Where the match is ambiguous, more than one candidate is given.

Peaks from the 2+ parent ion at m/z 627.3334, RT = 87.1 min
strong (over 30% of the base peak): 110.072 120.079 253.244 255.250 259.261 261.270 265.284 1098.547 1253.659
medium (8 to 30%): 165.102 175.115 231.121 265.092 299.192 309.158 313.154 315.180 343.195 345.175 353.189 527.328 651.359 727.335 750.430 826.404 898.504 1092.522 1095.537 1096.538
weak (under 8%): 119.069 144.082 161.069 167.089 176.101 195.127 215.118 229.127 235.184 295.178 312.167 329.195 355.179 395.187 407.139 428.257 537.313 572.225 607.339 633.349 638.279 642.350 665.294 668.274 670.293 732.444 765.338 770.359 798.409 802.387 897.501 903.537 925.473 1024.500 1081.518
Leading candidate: (tmtpro)-FC(cam)DVVPGR 0.99
Monoisotopic mass: 1252.6559 Da; Cleavages seen: 6 of 7; Precursor neutral mass: 1252.652 Da; Order taken from the database: P6-G7
Fragment matches: [(175.115, "y1 +R"), (329.195, "y3 +PG"), (428.257, "y4 +V"), (527.328, "y5 +V"), (642.350, "y6 +D"), (802.387, "y7 +C(cam)"), (727.335, "b3 +(tmtpro)-FC(cam)D"), (826.404, "b4 +V"), (925.473, "b5 +V"), (215.118, "y2-NH3"), (312.167, "y3-NH3"), (798.409, "a4"), (1253.659, "parent"), (120.079, "imm. F")]

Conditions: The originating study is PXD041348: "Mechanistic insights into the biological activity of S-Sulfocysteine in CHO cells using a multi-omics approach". The biological material was derived from Cricetulus griseus. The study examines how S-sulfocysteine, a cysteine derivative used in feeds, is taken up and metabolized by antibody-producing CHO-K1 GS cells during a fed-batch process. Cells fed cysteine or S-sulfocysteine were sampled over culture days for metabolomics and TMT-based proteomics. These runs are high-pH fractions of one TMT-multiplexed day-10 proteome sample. Experimental condition: run type: fraction series; strain: CHO-K1 GS; material: cells; extract: tryptic peptides, high pH reversed-phase fraction; fraction: fraction 3. Enzyme used for proteolysis: trypsin. Measurements were performed with timsTOF Pro as the instrument.